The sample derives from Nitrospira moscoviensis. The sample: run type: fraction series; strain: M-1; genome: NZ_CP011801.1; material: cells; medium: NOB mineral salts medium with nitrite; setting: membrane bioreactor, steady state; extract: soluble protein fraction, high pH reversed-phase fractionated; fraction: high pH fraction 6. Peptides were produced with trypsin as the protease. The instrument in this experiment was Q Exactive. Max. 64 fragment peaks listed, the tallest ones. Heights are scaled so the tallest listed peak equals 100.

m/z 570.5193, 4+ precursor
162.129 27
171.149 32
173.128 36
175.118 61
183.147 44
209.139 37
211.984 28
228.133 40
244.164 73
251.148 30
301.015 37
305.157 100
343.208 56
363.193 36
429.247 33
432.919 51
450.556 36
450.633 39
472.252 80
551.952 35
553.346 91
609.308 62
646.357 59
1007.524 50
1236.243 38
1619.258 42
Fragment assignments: 175.118 is y_1 | 305.157 is y_5²⁺ | 343.208 is y_3 | 472.252 is y_4 | 609.308 is y_5 | 1007.524 is y_9
Candidate: MQGYFHGTGHGVGLDIHEAPR - 0.90
Calculated monoisotopic mass: 2278.0702 Da; Matched intensity: 33%; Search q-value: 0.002; Protein: Xaa-Pro aminopeptidase (pepP, A0A0K2GFL6); Taxon: Nitrospira moscoviensis; Observed mass: 2278.048 Da; Order not shown by the fragments: M1-V12, G13-I16, A19-P20